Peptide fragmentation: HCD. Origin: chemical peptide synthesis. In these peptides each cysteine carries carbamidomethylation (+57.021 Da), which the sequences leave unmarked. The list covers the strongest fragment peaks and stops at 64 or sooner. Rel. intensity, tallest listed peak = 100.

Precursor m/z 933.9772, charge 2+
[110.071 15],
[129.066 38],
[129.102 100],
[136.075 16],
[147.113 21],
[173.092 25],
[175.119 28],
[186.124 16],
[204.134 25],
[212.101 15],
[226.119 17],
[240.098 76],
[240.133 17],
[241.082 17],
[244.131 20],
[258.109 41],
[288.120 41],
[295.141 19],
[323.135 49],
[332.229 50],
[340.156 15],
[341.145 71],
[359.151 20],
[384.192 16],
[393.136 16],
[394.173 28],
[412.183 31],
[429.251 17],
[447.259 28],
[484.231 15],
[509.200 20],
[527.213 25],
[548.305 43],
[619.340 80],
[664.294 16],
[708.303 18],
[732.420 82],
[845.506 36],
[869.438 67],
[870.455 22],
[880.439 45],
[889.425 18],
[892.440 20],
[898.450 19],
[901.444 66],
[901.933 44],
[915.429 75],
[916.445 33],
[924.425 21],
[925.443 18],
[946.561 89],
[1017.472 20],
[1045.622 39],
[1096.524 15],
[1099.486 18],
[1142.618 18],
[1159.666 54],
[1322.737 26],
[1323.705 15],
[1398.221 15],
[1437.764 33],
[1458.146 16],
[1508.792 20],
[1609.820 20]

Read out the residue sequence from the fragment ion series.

Precursor: m/z 933.9772; charge: 2+; neutral mass: 1865.940 Da.

The y series goes from the C-terminus, and its starting value is water plus a proton (19.018):
y1 147.113: +128.095 = K
y2 204.134: +57.021 = G
y3 332.229: +128.095 = K
y4 447.259: +115.030 = D
y5 548.305: +101.046 = T
y6 619.340: +71.035 = A
y7 732.420: +113.080 = L/I
y8 845.506: +113.086 = L/I
y9 946.561: +101.055 = T
y10 1045.622: +99.061 = V
y11 1159.666: +114.044 = N
y12 1322.737: +163.071 = Y
y13 1437.764: +115.027 = D
y14 1508.792: +71.028 = A
y15 1609.820: +101.028 = T
Spacing between the final y ion and MH+: 257.13 = a gap that may be A + W, or E + K (this step gives no order)

Stepping through the b ions from the N-terminus, beginning from a proton (1.007):
b2 258.109: +257.102 = a gap that may be A + W, or C(+57.02) + P, or E + Q (this step gives no order)
b3 359.151: +101.042 = T

Partial sequence: [gap 257.102]TADYNVTLLATDKGK. I and L are not distinguished.

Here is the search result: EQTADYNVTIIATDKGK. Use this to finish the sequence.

The gap of 257.102 is EQ, calculated 257.101.
Peptide mass: 1865.937 Da (calculated).

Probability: 0.99
Identified fragments: 129.102: y1-H2O; 136.075: imm. Y; 147.113: y1; 173.092: int(TA); 186.124: y2-H2O; 204.134: y2; 240.098: b2-H2O; 241.082: b2-NH3; 244.131: int(DK); 258.109: b2; 288.120: int(TAD); 332.229: y3; 341.145: b3-H2O; 359.151: b3; 412.183: b4-H2O; 429.251: y4-H2O; 447.259: y4; 527.213: b5-H2O; 548.305: y5; 619.340: y6; 732.420: y7; 845.506: y8; 869.438: y16++; 946.561: y9; 1045.622: y10; 1159.666: y11; 1322.737: y12; 1437.764: y13; 1508.792: y14; 1609.820: y15